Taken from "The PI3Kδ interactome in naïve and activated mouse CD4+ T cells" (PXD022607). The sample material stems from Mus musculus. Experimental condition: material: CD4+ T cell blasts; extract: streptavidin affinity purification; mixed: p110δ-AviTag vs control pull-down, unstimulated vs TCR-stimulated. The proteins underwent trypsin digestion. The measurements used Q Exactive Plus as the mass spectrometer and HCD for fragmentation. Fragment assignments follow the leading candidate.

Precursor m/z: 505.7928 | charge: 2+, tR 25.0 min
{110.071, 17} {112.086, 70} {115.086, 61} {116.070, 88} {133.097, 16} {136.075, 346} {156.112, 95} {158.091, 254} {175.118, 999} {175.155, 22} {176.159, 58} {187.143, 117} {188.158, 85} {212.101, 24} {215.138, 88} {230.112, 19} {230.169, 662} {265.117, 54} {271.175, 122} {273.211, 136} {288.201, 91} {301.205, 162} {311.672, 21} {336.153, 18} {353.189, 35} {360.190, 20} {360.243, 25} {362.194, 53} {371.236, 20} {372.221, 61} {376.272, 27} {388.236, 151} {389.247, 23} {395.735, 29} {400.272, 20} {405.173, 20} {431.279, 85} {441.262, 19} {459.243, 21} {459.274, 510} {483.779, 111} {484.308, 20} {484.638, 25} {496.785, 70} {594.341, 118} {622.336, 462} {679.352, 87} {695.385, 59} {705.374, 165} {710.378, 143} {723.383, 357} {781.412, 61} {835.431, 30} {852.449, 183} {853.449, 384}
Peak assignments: 112.086 = imm(R-NH3), 136.075 = imm(Y), 158.091 = y1-NH3, 175.118 = y1, 187.143 = int. TL-CO, 215.138 = int. TL, 230.169 = whole tag, 265.117 = int. YT, 271.175 = y2-NH3, 273.211 = a1, 288.201 = y2, 301.205 = b1, 336.153 = int. AYT, 360.243 = a2, 371.236 = y3-H2O, 372.221 = y3-NH3, 388.236 = b2, 389.247 = y3, 431.279 = a3, 441.262 = b3-H2O, 459.274 = b3, 496.785 = prec-H2O++, 594.341 = a4, 622.336 = b4, 695.385 = a5, 705.374 = b5-H2O, 710.378 = y6, 723.383 = b5
Candidate: [TMT6plex]-ASAYTLR
Conf.: 0.99
Alternatives: n/a
PTMs: a TMT 6/10/11-plex tag on the N-terminus
Calculated monoisotopic mass: 1009.5759 Da
Matched intensity: 77%
Bonds covered: 6 of 6
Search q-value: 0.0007
Stretches of unproven order: none